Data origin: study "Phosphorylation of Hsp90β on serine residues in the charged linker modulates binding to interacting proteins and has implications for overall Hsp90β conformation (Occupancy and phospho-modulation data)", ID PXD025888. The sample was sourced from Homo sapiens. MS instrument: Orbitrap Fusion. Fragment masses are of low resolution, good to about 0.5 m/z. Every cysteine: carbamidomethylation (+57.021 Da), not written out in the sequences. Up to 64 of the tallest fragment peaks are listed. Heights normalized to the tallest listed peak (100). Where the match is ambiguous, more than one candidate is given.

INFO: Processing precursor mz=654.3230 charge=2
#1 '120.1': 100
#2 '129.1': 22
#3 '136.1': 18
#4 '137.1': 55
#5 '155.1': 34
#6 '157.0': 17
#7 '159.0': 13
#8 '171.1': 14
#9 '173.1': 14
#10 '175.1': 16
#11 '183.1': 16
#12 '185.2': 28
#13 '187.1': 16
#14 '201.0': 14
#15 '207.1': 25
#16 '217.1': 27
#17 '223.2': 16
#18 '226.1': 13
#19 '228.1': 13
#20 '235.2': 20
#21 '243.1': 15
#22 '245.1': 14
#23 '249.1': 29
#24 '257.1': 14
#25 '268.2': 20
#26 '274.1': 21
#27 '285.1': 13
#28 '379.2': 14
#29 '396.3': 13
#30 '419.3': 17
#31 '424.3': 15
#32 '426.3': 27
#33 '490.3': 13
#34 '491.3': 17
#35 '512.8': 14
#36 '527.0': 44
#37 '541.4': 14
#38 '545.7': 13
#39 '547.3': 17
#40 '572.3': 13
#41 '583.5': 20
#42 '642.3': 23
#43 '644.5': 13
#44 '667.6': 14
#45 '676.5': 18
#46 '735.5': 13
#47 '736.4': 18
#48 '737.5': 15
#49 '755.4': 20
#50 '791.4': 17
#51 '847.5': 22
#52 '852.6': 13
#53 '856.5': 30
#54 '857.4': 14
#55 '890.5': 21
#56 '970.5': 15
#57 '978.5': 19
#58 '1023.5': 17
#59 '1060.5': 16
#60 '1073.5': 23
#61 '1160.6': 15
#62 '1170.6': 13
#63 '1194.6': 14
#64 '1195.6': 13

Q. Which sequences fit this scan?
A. FSGCTLTDGTLK(+8), probability 99%

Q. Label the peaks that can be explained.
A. 155.1 -> y(1) +K(+8); 268.2 -> y(2) +L; 426.3 -> y(4) +GT; 541.4 -> y(5) +D; 642.3 -> y(6) +T; 755.4 -> y(7) +L; 856.5 -> y(8) +T; 1073.5 -> y(10) +GC; 1160.6 -> y(11) +S; 235.2 -> b(2) +FS; 137.1 -> y(1)-H2O; 217.1 -> b(2)-H2O; 274.1 -> b(3)-H2O; 207.1 -> a(2); 857.4 -> y(8) M+1

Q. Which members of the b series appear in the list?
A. b2.

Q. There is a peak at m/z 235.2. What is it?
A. The signal at m/z 235.2 corresponds to b(2), namely the first 2 residues (FS), charge 1+.

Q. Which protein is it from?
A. Vacuolar protein sorting-associated protein 53 homolog (VPS53, Q5VIR6), residues 362 to 373.

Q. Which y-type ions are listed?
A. y1, y2, y4, y5, y6, y7, y8, y10 and y11.